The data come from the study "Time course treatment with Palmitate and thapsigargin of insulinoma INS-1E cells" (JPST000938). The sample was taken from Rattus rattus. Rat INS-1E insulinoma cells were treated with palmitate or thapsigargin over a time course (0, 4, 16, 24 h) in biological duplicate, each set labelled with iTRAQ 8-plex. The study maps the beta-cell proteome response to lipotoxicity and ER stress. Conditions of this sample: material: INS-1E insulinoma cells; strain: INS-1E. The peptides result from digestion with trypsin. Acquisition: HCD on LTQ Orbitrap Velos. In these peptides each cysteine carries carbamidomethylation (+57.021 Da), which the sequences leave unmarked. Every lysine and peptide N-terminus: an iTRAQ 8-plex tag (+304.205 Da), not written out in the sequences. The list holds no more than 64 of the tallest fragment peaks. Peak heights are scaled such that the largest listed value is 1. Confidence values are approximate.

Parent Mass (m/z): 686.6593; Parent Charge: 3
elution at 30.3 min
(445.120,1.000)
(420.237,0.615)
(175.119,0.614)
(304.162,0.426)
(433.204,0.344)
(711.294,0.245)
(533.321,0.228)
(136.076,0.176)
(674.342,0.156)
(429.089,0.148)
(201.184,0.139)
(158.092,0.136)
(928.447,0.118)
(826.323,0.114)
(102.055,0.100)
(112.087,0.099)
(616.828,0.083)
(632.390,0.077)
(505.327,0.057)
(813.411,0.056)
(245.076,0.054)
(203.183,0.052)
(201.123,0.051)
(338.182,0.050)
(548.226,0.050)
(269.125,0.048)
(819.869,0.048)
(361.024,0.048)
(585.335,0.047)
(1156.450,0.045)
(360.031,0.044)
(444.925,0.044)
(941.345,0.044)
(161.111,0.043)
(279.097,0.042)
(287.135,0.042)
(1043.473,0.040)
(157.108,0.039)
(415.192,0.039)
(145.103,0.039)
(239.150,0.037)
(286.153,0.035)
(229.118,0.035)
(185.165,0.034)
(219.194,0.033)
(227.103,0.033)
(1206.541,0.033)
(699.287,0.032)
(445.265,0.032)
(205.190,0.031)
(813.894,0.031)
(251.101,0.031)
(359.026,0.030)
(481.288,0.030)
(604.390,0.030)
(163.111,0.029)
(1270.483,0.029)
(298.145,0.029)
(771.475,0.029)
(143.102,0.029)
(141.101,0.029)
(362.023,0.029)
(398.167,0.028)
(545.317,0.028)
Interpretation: DLVRNSQDDYDEER
Confidence: 0.99
Elemental formula: C77[13C]7H132N25[15N]O34
Calculated monoisotopic mass: 2056.9604 Da
Error: -2.1 ppm
Bond coverage: 12 of 13
Neutral mass: 2056.956 Da
Stretches of unproven order: S6-Q7
Peak labels:
102.055	Imm-E
112.087	Imm-R-NH3
136.076	Imm-Y
157.108	y1-H2O
158.092	y1-NH3
175.119	y1
245.076	int DE
251.101	int DY-CO
279.097	int DY
286.153	y2-H2O
287.135	y2-NH3
304.162	y2
415.192	y3-H2O
420.237	b1
433.204	y3
505.327	a2
533.321	b2
548.226	y4
604.390	a3
616.828	b8 2+
632.390	b3
674.342	b9 2+
711.294	y5
771.475	b4-NH3
819.869	y13 2+
826.323	y6
941.345	y7
1156.450	y9
1270.483	y10